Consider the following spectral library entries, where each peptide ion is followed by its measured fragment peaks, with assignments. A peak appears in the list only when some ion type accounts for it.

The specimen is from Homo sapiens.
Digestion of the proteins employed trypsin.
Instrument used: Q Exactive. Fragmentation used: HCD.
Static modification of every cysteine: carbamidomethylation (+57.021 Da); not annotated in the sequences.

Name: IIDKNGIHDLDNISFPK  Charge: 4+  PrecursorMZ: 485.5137
183.1131 = 4 internal IS-18,
199.1807 = 36 a(2),
201.1236 = 7 internal IS,
217.1336 = 4 internal FP-28,
226.1550 = 16 y(2)-18,
227.1759 = 12 b(2),
229.1180 = 5 internal ID,
244.1304 = 5 internal DK,
244.1657 = 100 y(2),
245.1285 = 3 internal FP,
253.0932 = 4 internal HD,
342.2025 = 4 b(3),
391.2347 = 24 y(3),
478.2664 = 87 y(4),
481.2042 = 4 internal HDLD,
503.7701 = 17 b(9)^2,
560.3149 = 6 b(10)^2,
591.3555 = 4 y(5),
617.8256 = 34 b(11)^2,
665.8422 = 7 b(12)-18^2,
666.3373 = 13 b(12)-17^2,
674.8466 = 55 b(12)^2,
731.3867 = 3 b(13)^2,
754.4516 = 4 b(7),
803.3964 = 3 y(7)-17,
891.5117 = 5 b(8),
1006.5364 = 5 b(9)
Certainty: almost certain

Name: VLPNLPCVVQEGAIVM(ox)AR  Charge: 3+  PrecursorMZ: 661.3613
185.1652 = 25 a(2),
213.1600 = 16 b(2),
315.1306 = 13 internal QEG,
325.1872 = 23 internal LPN,
357.1606 = 14 internal PCV,
393.1903 = 13 y(3),
424.2563 = 12 b(4),
428.2633 = 9 y(4)-64,
456.2272 = 12 internal PCVV,
486.7501 = 6 y(9)-18^2,
492.2619 = 37 y(4),
537.3391 = 13 b(5),
582.2667 = 14 internal PNLPC,
584.2903 = 11 internal PCVVQ,
605.3453 = 28 y(5),
676.3762 = 16 y(6),
681.3420 = 36 internal PNLPCV,
723.3713 = 19 y(13)^2,
733.3996 = 47 y(7),
771.3981 = 6 y(14)-17^2,
794.4077 = 12 b(7),
798.4490 = 21 y(8)-64,
862.4452 = 47 y(8),
876.4506 = 12 b(8)-17,
885.4502 = 100 y(16)^2,
893.4990 = 35 b(8),
926.5066 = 16 y(9)-64,
973.4831 = 12 y(9)-17,
990.5046 = 31 y(9),
1089.5756 = 12 y(10)
Certainty: highly likely